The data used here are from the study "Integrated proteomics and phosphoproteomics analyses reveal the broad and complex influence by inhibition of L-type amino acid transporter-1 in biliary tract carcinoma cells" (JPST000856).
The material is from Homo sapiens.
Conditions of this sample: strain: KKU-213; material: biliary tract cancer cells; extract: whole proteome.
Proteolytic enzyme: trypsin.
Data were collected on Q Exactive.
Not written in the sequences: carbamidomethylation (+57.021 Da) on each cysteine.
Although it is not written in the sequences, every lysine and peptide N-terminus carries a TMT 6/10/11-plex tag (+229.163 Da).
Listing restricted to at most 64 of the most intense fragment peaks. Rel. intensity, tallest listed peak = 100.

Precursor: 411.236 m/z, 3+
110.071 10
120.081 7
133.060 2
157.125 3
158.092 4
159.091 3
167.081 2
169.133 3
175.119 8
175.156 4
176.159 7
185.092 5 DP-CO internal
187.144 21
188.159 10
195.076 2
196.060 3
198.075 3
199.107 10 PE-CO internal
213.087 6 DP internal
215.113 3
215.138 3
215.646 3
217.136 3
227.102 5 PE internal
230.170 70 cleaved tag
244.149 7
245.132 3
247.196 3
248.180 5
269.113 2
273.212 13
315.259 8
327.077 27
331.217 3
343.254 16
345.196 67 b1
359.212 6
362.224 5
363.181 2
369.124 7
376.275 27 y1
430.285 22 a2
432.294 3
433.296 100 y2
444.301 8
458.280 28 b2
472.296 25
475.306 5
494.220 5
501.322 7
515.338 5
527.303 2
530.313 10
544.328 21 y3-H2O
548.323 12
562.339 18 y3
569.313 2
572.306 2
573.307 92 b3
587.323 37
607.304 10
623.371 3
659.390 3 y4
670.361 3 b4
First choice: DIDPEGK [firm, 99%]
PTMs: only the fixed ones
Formula: C48[13C]8H92N10[15N]2O18
Monoisotopic mass: 1230.6862 Da
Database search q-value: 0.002
Protein match: DNA-directed RNA polymerases I, II, and III subunit RPABC3 (POLR2H, P52434)
Species: Homo sapiens
Precursor neutral mass: 1230.686 Da